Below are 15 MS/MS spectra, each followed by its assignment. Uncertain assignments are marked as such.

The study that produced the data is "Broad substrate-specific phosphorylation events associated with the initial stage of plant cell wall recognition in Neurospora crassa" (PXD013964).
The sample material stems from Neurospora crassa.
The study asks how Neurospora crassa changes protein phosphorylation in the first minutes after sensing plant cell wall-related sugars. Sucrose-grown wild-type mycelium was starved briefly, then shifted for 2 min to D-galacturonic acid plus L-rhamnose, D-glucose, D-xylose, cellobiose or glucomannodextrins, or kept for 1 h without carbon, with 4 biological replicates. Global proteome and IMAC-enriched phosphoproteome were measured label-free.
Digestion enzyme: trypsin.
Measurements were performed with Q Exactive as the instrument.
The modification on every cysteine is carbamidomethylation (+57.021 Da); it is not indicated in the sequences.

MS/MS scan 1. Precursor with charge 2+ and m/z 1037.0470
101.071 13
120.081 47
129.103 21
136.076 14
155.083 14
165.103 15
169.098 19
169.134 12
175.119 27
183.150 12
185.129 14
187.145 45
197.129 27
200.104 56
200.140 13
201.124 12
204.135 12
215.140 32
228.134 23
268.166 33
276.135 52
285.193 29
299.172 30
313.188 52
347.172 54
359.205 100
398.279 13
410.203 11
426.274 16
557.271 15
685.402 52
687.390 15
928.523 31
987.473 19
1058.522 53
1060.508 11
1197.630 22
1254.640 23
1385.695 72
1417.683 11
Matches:
1. GAALILDYGPGDGSVPVNSLR at M+2 (highly likely, 90%)
Identified fragments:
101.071 13 a2
120.081 47 ?
129.103 21 ?
136.076 14 imm(Y)
155.083 14 ?
165.103 15 ?
169.098 19 ?
169.134 12 ?
175.119 27 y1
183.150 12 ?
185.129 14 ?
187.145 45 ?
197.129 27 ?
200.104 56 b3
200.140 13 ?
201.124 12 ?
204.135 12 ?
215.140 32 ?
228.134 23 ?
268.166 33 ?
276.135 52 ?
285.193 29 a4
299.172 30 ?
313.188 52 b4
347.172 54 ?
359.205 100 ?
398.279 13 a5
410.203 11 ?
426.274 16 b5
557.271 15 ?
685.402 52 y6
687.390 15 ?
928.523 31 y9
987.473 19 ?
1058.522 53 ?
1060.508 11 ?
1197.630 22 y12
1254.640 23 y13
1385.695 72 ?
1417.683 11 ?

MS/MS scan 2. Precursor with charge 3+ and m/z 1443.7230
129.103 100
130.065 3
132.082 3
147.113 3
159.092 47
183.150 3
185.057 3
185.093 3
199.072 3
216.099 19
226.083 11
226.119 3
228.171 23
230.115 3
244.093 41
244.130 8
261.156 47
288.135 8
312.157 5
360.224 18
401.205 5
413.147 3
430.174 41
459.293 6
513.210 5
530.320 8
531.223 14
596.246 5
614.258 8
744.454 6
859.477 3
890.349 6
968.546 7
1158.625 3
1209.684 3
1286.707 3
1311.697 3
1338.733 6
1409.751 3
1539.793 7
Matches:
1. NEWTTQEEDVPYLRPLIDQIEAEAAEKDALDTLAVVKN at M+2 (about even, 50%)
2. NEWTTQ[Deamidated]EEDVPYLRPLIDQIEAEAAEKDALDTLAVVKN at M+1 (less likely, 30%)
3. NEWTTQEEDVPYLRPLIDQ[Deamidated]IEAEAAEKDALDTLAVVKN at M+1 (less likely, 5%)
Deamidation and a 13C precursor both add about 1 Da.
Identified fragments (best match):
129.103 100 ?
130.065 3 ?
132.082 3 ?
147.113 3 ?
159.092 47 imm(W)
183.150 3 ?
185.057 3 ?
185.093 3 ?
199.072 3 ?
216.099 19 a2
226.083 11 b2-18
226.119 3 ?
228.171 23 int VK
230.115 3 int TQ
244.093 41 b2
244.130 8 y2-17
261.156 47 y2
288.135 8 int WT
312.157 5 int DVP
360.224 18 y3
401.205 5 int ALDT
413.147 3 b3-17
430.174 41 b3
459.293 6 y4
513.210 5 b4-18
530.320 8 y5
531.223 14 b4
596.246 5 ?
614.258 8 b5-18
744.454 6 y7
859.477 3 y8
890.349 6 ?
968.546 7 ?
1158.625 3 y11
1209.684 3 ?
1286.707 3 y12
1311.697 3 ?
1338.733 6 ?
1409.751 3 y26-17(2+)
1539.793 7 y28-17(2+)

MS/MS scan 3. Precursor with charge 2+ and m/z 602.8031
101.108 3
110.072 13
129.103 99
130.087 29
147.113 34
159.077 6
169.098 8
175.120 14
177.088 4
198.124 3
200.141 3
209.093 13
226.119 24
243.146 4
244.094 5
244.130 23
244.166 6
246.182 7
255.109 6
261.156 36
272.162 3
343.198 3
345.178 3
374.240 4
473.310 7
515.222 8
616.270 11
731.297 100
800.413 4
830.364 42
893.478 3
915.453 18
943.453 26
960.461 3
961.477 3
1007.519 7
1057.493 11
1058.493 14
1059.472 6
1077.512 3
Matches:
1. DRNETDVLNK at M+1 (almost certain, 99%)
Identified fragments:
101.108 3 imm(K)
110.072 13 ?
129.103 99 y1-18
130.087 29 y1-17
147.113 34 y1
159.077 6 ?
169.098 8 ?
175.120 14 ?
177.088 4 ?
198.124 3 ?
200.141 3 ?
209.093 13 ?
226.119 24 ?
243.146 4 y2-18
244.094 5 int NE
244.130 23 y2-17
244.166 6 ?
246.182 7 ?
255.109 6 b2-17
261.156 36 y2
272.162 3 ?
343.198 3 ?
345.178 3 ?
374.240 4 y3
473.310 7 y4
515.222 8 b4
616.270 11 b5
731.297 100 b6
800.413 4 y7-18
830.364 42 b7
893.478 3 ?
915.453 18 a8
943.453 26 b8
960.461 3 ?
961.477 3 ?
1007.519 7 ?
1057.493 11 b9
1058.493 14 b9 isotope
1059.472 6 ?
1077.512 3 ?

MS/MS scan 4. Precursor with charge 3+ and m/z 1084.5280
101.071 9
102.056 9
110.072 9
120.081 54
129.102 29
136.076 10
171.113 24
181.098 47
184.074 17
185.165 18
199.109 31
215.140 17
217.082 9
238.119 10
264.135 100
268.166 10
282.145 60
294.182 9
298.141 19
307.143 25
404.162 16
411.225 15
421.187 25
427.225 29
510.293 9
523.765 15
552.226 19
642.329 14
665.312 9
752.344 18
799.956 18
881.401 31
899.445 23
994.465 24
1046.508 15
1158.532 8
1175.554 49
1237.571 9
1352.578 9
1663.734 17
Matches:
1. VPAELTSSNFEPTTIPTLDGWIESLMNCK at M+1 (almost certain, 98%)
Identified fragments:
101.071 9 ?
102.056 9 imm(E)
110.072 9 ?
120.081 54 imm(F)
129.102 29 y1-18
136.076 10 ?
171.113 24 ?
181.098 47 ?
184.074 17 ?
185.165 18 ?
199.109 31 ?
215.140 17 ?
217.082 9 ?
238.119 10 ?
264.135 100 ?
268.166 10 b3
282.145 60 ?
294.182 9 ?
298.141 19 int PAE
307.143 25 y2
404.162 16 y3-17
411.225 15 int PAEL
421.187 25 y3
427.225 29 ?
510.293 9 b5
523.765 15 ?
552.226 19 y4
642.329 14 ?
665.312 9 y5
752.344 18 y6
799.956 18 ?
881.401 31 ?
899.445 23 b9
994.465 24 y8
1046.508 15 b10
1158.532 8 b11-17
1175.554 49 b11
1237.571 9 y10
1352.578 9 ?
1663.734 17 ?

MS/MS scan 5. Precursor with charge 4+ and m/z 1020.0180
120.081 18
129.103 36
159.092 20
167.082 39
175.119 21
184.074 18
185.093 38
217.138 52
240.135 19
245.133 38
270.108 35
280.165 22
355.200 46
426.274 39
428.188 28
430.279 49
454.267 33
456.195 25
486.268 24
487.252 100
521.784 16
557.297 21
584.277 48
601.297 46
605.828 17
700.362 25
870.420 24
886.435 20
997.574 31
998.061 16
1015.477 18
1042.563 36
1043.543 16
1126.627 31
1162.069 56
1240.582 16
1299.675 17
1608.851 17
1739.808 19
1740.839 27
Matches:
1. MLLQKEDLAVSAPSLGVPGDWKPHFETIEWVNPNEK at M+2 (highly likely, 90%)
Identified fragments:
120.081 18 imm(F)
129.103 36 y1-18
159.092 20 imm(W)
167.082 39 int PS-18
175.119 21 ?
184.074 18 ?
185.093 38 int PS
217.138 52 a2
240.135 19 ?
245.133 38 b2
270.108 35 int PGD
280.165 22 ?
355.200 46 int VSAP
426.274 39 ?
428.188 28 ?
430.279 49 ?
454.267 33 int PSLGV
456.195 25 ?
486.268 24 b4
487.252 100 y4
521.784 16 b9(2+)
557.297 21 ?
584.277 48 y5-17
601.297 46 y5
605.828 17 b11-18(2+)
700.362 25 y6
870.420 24 y14(2+)
886.435 20 y7
997.574 31 ?
998.061 16 ?
1015.477 18 y8
1042.563 36 b9
1043.543 16 ?
1126.627 31 ?
1162.069 56 y19(2+)
1240.582 16 ?
1299.675 17 b12
1608.851 17 ?
1739.808 19 y14
1740.839 27 ?

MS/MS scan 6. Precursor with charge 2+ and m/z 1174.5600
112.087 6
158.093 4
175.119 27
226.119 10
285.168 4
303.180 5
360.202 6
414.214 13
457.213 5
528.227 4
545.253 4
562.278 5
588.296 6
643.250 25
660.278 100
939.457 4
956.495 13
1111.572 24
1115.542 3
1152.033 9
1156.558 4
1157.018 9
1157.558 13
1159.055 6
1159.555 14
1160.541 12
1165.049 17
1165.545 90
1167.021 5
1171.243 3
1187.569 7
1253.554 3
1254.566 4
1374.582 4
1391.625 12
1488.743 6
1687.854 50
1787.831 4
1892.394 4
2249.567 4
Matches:
1. RQEMDAQTSIGSSPQGLSNGQR at M+1 (highly likely, 90%)
Identified fragments:
112.087 6 imm(R-17)
158.093 4 y1-17
175.119 27 y1
226.119 10 int PQ
285.168 4 b2
303.180 5 y2
360.202 6 y3
414.214 13 b3
457.213 5 y4-17
528.227 4 b4-17
545.253 4 b4
562.278 5 ?
588.296 6 ?
643.250 25 b5-17
660.278 100 b5
939.457 4 y9-17
956.495 13 y9
1111.572 24 ?
1115.542 3 ?
1152.033 9 ?
1156.558 4 ?
1157.018 9 ?
1157.558 13 ?
1159.055 6 ?
1159.555 14 ?
1160.541 12 b10
1165.049 17 p-18(2+)
1165.545 90 p-17(2+)
1167.021 5 ?
1171.243 3 ?
1187.569 7 y12
1253.554 3 ?
1254.566 4 ?
1374.582 4 b13-17
1391.625 12 b13
1488.743 6 y15
1687.854 50 y17
1787.831 4 ?
1892.394 4 ?
2249.567 4 ?

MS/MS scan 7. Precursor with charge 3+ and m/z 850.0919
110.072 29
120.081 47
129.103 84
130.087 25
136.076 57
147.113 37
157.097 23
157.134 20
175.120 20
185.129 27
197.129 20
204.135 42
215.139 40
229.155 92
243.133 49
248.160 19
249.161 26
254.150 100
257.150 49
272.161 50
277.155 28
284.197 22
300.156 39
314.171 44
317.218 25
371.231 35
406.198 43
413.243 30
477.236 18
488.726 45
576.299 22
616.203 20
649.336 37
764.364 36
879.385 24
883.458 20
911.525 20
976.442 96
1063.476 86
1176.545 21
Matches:
1. GTIVQGLNDTSTLAISPDDCQLTK at M+1 (more likely than not, 80%)
2. GTIVQGLN[Deamidated]DTSTLAISPDDCQLTK (less likely, 5%)
Deamidation and a 13C precursor both add about 1 Da.
Identified fragments (best match):
110.072 29 ?
120.081 47 ?
129.103 84 y1-18
130.087 25 y1-17
136.076 57 ?
147.113 37 y1
157.097 23 ?
157.134 20 ?
175.120 20 ?
185.129 27 ?
197.129 20 ?
204.135 42 ?
215.139 40 ?
229.155 92 ?
243.133 49 ?
248.160 19 y2
249.161 26 ?
254.150 100 b3-18
257.150 49 ?
272.161 50 b3
277.155 28 ?
284.197 22 ?
300.156 39 ?
314.171 44 ?
317.218 25 ?
371.231 35 b4
406.198 43 ?
413.243 30 ?
477.236 18 ?
488.726 45 y8(2+)
576.299 22 ?
616.203 20 int PDDCQ
649.336 37 y5
764.364 36 y6
879.385 24 y7
883.458 20 ?
911.525 20 ?
976.442 96 y8
1063.476 86 y9
1176.545 21 y10

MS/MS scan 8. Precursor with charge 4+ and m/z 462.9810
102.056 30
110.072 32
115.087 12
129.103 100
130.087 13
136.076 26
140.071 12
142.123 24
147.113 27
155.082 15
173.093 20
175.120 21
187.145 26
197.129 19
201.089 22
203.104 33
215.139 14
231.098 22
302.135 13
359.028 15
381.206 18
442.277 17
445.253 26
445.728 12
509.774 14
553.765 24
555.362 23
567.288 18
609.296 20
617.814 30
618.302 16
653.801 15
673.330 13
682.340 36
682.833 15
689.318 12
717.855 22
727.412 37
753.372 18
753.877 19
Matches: no reliable match

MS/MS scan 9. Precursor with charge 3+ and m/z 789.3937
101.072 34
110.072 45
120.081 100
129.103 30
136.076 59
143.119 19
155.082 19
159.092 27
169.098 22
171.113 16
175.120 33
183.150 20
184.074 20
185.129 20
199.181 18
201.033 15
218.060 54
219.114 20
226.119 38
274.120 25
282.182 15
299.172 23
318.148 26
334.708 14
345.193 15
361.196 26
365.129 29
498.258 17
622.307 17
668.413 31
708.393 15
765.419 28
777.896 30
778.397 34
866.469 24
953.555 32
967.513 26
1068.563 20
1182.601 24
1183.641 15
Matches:
1. GCFALVYPGAFNTTTGPLHWR at M+1 (almost certain, 99%)
Identified fragments:
101.072 34 ?
110.072 45 imm(H)
120.081 100 imm(F)
129.103 30 ?
136.076 59 imm(Y)
143.119 19 ?
155.082 19 int PG
159.092 27 imm(W)
169.098 22 ?
171.113 16 ?
175.120 33 y1
183.150 20 ?
184.074 20 ?
185.129 20 int AL
199.181 18 ?
201.033 15 ?
218.060 54 b2
219.114 20 int FA
226.119 38 int PGA
274.120 25 ?
282.182 15 ?
299.172 23 ?
318.148 26 int YPG
334.708 14 ?
345.193 15 ?
361.196 26 y2
365.129 29 b3
498.258 17 y3
622.307 17 ?
668.413 31 ?
708.393 15 y5
765.419 28 y6
777.896 30 y14(2+)
778.397 34 y14(2+) isotope
866.469 24 y7
953.555 32 ?
967.513 26 y8
1068.563 20 y9
1182.601 24 y10
1183.641 15 ?

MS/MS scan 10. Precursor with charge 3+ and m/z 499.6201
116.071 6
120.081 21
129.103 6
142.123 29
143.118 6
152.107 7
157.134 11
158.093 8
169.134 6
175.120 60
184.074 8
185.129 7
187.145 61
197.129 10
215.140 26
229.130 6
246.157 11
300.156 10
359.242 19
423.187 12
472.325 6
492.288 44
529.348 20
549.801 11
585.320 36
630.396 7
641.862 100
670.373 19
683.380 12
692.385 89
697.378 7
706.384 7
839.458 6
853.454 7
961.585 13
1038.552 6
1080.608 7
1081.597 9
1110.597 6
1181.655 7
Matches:
1. ITLADLFATGIIAR + a sodium ion in place of a proton (+21.982 Da) (site open) (highly likely, 90%)
Identified fragments:
116.071 6 ?
120.081 21 imm(F)
129.103 6 ?
142.123 29 ?
143.118 6 ?
152.107 7 ?
157.134 11 int LA-28
158.093 8 y1-17
169.134 6 ?
175.120 60 y1
184.074 8 ?
185.129 7 int LA
187.145 61 a2
197.129 10 b2-18
215.140 26 b2
229.130 6 y2-17
246.157 11 y2
300.156 10 ?
359.242 19 y3
423.187 12 int TLAD[Cation:Na]
472.325 6 y4
492.288 44 ?
529.348 20 y5
549.801 11 y10(2+)
585.320 36 y11(2+)
630.396 7 y6
641.862 100 y12(2+)
670.373 19 ?
683.380 12 y13-18(2+)
692.385 89 y13(2+)
697.378 7 ?
706.384 7 ?
839.458 6 ?
853.454 7 ?
961.585 13 y9
1038.552 6 ?
1080.608 7 ?
1081.597 9 ?
1110.597 6 ?
1181.655 7 ?

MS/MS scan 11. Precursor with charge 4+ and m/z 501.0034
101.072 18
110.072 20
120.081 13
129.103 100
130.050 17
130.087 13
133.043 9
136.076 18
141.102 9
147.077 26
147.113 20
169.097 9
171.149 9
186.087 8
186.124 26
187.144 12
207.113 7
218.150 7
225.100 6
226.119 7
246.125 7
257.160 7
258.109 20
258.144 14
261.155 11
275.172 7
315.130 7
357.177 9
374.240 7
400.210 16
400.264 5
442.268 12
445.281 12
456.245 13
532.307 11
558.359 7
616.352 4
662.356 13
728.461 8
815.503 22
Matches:
1. KKNPGYYDLTCQSGLQK at M+1 (highly likely, 90%)
Identified fragments:
101.072 18 imm(Q)
110.072 20 ?
120.081 13 ?
129.103 100 b2(2+)
130.050 17 ?
130.087 13 y1-17
133.043 9 imm(C(cam))
136.076 18 imm(Y)
141.102 9 ?
147.077 26 ?
147.113 20 y1
169.097 9 ?
171.149 9 ?
186.087 8 ?
186.124 26 b3(2+)
187.144 12 ?
207.113 7 ?
218.150 7 ?
225.100 6 ?
226.119 7 ?
246.125 7 ?
257.160 7 y2-18
258.109 20 ?
258.144 14 y2-17
261.155 11 ?
275.172 7 y2
315.130 7 ?
357.177 9 ?
374.240 7 ?
400.210 16 ?
400.264 5 ?
442.268 12 ?
445.281 12 y4
456.245 13 ?
532.307 11 y5
558.359 7 ?
616.352 4 ?
662.356 13 ?
728.461 8 ?
815.503 22 ?

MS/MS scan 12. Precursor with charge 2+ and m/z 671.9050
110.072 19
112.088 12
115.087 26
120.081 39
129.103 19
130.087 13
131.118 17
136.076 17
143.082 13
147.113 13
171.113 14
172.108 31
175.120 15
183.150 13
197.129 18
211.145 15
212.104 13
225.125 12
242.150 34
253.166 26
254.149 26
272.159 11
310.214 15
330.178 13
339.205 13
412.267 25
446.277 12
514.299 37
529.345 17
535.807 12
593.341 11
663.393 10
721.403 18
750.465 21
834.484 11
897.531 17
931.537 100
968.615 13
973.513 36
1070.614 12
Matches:
1. AALRPLQFVSAR[Methyl] (more likely than not, 70%)
Identified fragments:
110.072 19 ?
112.088 12 imm(R-17)
115.087 26 a2
120.081 39 imm(F)
129.103 19 ?
130.087 13 ?
131.118 17 ?
136.076 17 ?
143.082 13 b2
147.113 13 ?
171.113 14 ?
172.108 31 y1-17
175.120 15 ?
183.150 13 int PL-28
197.129 18 ?
211.145 15 int PL
212.104 13 ?
225.125 12 ?
242.150 34 int LQ
253.166 26 ?
254.149 26 ?
272.159 11 ?
310.214 15 ?
330.178 13 y3-17
339.205 13 int PLQ
412.267 25 b4
446.277 12 y4
514.299 37 ?
529.345 17 ?
535.807 12 y9-17(2+)
593.341 11 y5
663.393 10 p-17(2+)
721.403 18 y6
750.465 21 b7
834.484 11 y7
897.531 17 b8
931.537 100 y8
968.615 13 ?
973.513 36 ?
1070.614 12 y9-17

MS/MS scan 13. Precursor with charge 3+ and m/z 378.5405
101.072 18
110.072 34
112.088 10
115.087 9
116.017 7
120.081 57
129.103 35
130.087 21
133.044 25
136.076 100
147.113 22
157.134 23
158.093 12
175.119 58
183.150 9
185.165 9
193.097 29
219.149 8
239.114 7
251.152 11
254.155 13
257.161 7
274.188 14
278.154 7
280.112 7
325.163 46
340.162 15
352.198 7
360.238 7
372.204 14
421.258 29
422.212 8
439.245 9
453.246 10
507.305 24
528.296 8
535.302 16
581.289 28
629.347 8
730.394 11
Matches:
1. QGRPICFVR at M+1 (almost certain, 99%)
Identified fragments:
101.072 18 a1
110.072 34 ?
112.088 10 imm(R-17)
115.087 9 ?
116.017 7 ?
120.081 57 imm(F)
129.103 35 ?
130.087 21 ?
133.044 25 imm(C(cam))
136.076 100 ?
147.113 22 ?
157.134 23 ?
158.093 12 a2
175.119 58 y1
183.150 9 ?
185.165 9 ?
193.097 29 ?
219.149 8 ?
239.114 7 ?
251.152 11 ?
254.155 13 ?
257.161 7 y2-17
274.188 14 y2
278.154 7 ?
280.112 7 ?
325.163 46 b3-17
340.162 15 ?
352.198 7 ?
360.238 7 ?
372.204 14 p-18(3+)
421.258 29 y3
422.212 8 b4-17
439.245 9 b4
453.246 10 ?
507.305 24 ?
528.296 8 ?
535.302 16 b5-17
581.289 28 y4
629.347 8 ?
730.394 11 ?

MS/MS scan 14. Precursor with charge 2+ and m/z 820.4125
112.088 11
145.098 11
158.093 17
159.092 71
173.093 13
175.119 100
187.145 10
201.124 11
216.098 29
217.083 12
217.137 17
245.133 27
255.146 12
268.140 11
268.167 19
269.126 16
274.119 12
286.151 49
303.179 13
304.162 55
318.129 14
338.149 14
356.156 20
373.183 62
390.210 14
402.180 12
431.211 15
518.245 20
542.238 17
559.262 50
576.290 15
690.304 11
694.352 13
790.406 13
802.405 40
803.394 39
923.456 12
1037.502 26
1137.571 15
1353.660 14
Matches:
1. ATISEVNTQFKDER at M+2 (highly likely, 90%)
Identified fragments:
112.088 11 imm(R-17)
145.098 11 a2
158.093 17 y1-17
159.092 71 ?
173.093 13 b2
175.119 100 y1
187.145 10 ?
201.124 11 ?
216.098 29 ?
217.083 12 ?
217.137 17 ?
245.133 27 ?
255.146 12 ?
268.140 11 ?
268.167 19 b3-18
269.126 16 ?
274.119 12 ?
286.151 49 y2-18
303.179 13 ?
304.162 55 y2
318.129 14 ?
338.149 14 ?
356.156 20 ?
373.183 62 ?
390.210 14 ?
402.180 12 ?
431.211 15 int TISE
518.245 20 ?
542.238 17 ?
559.262 50 ?
576.290 15 ?
690.304 11 ?
694.352 13 y5
790.406 13 ?
802.405 40 ?
803.394 39 ?
923.456 12 y7
1037.502 26 y8
1137.571 15 ?
1353.660 14 ?

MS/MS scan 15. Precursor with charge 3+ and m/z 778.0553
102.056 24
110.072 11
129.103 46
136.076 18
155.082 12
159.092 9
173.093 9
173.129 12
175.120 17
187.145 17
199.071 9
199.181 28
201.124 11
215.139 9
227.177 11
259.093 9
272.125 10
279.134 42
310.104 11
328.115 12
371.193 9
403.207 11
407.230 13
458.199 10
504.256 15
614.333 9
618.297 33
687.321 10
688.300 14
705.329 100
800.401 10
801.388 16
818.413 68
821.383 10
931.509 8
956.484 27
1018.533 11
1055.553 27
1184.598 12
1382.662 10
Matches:
1. ILYSHLDNVEESLLSNTNGGR at M+1 (almost certain, 99%)
Identified fragments:
102.056 24 imm(E)
110.072 11 imm(H)
129.103 46 ?
136.076 18 imm(Y)
155.082 12 ?
159.092 9 ?
173.093 9 ?
173.129 12 int SL-28
175.120 17 y1
187.145 17 ?
199.071 9 ?
199.181 28 a2
201.124 11 int SL
215.139 9 ?
227.177 11 b2
259.093 9 int EE
272.125 10 ?
279.134 42 ?
310.104 11 ?
328.115 12 ?
371.193 9 ?
403.207 11 y4
407.230 13 ?
458.199 10 ?
504.256 15 y5
614.333 9 b5
618.297 33 y6
687.321 10 y7-18
688.300 14 y7-17
705.329 100 y7
800.401 10 y8-18
801.388 16 y8-17
818.413 68 y8
821.383 10 ?
931.509 8 y9
956.484 27 b8
1018.533 11 y10
1055.553 27 b9
1184.598 12 b10
1382.662 10 b12-18